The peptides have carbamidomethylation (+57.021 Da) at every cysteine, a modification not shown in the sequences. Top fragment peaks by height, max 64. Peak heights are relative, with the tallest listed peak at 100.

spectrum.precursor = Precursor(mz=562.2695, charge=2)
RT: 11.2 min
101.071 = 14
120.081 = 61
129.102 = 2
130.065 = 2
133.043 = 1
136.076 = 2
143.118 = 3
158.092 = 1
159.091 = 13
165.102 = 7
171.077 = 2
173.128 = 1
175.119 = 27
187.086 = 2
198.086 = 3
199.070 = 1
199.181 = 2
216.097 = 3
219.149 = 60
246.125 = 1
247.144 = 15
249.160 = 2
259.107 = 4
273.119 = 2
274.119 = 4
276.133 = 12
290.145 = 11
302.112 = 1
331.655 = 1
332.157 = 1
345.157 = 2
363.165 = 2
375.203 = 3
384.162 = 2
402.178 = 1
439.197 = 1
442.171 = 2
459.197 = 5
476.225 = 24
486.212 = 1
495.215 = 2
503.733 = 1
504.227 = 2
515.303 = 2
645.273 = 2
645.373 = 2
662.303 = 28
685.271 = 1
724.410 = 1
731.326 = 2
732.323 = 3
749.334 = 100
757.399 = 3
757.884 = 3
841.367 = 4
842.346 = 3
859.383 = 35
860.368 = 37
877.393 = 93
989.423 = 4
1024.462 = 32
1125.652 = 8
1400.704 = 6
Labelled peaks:
101.071,immonium Q
120.081,immonium F
158.092,y(1)-17
159.091,immonium W
175.119,y(1)
198.086,int. QS-18
216.097,int. QS
219.149,a(2)
246.125,int. SW-28
247.144,b(2)
273.119,y(2)-17
274.119,int. SW
276.133,int. FQ
290.145,y(2)
302.112,int. WD
331.655,y(4)^2
345.157,int. FQS-18
363.165,int. FQS
375.203,b(3)
402.178,int. QSW
439.197,y(6)^2
459.197,y(3)-17
476.225,y(3)
503.733,y(7)-18^2
645.273,y(4)-17
662.303,y(4)
731.326,y(5)-18
749.334,y(5)
859.383,y(6)-18
860.368,y(6)-17
877.393,y(6)
1024.462,y(7)
Match: VFQSWWDR (confidence 99%)
Modified residues: none
Molecular formula: C54H70N14O13
Monoisotopic mass: 1122.5247 Da
Intensity explained: 88%
Backbone bonds with an ion: 7 of 7
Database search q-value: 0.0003
Measured neutral mass: 1122.524 Da
Stretches of unproven order: none

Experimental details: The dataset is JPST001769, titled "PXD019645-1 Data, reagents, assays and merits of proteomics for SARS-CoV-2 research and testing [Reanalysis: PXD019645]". The proteins were cleaved with trypsin. Data acquired on Orbitrap Fusion Lumos.